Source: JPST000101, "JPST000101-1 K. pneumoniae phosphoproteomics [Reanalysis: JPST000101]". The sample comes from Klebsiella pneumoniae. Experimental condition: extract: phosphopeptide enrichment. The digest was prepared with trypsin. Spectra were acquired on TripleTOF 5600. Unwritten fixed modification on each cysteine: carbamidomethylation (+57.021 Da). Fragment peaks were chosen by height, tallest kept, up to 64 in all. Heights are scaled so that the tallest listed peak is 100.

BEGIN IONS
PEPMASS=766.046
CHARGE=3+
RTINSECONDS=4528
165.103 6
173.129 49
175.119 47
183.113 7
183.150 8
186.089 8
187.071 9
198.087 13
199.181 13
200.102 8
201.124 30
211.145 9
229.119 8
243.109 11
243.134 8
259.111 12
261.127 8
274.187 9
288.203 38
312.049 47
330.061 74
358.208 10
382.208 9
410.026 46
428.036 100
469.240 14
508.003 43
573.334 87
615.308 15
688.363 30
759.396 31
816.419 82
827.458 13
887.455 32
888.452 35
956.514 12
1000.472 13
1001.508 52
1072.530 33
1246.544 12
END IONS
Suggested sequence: SLGGQAAVLS(+79.97)FIANAGADGVEIR
Est. probability: 80%
Other possibilities: S(+79.97)LGGQAAVLSFIANAGADGVEIR [10%]
Source protein: Epimerase KguE (FME62_17100, A0A330X1B2) | Protein positions: 19-41 | Species: Klebsiella pneumoniae | Precursor neutral mass: 2295.116 Da
Assigned peaks, assuming the first: a2 173.129; y1 175.119; b2-H2O 183.113; int. GQ 186.089; int. AD 187.071; int. QA 200.102; b2 201.124; int. VE 229.119; int. GGQ 243.109; int. EI 243.134; y2 288.203; y5 573.334; y6 688.363; y7 759.396; y8 816.419; y9 887.455; y9 13C 888.452; y10 1001.508; y11 1072.530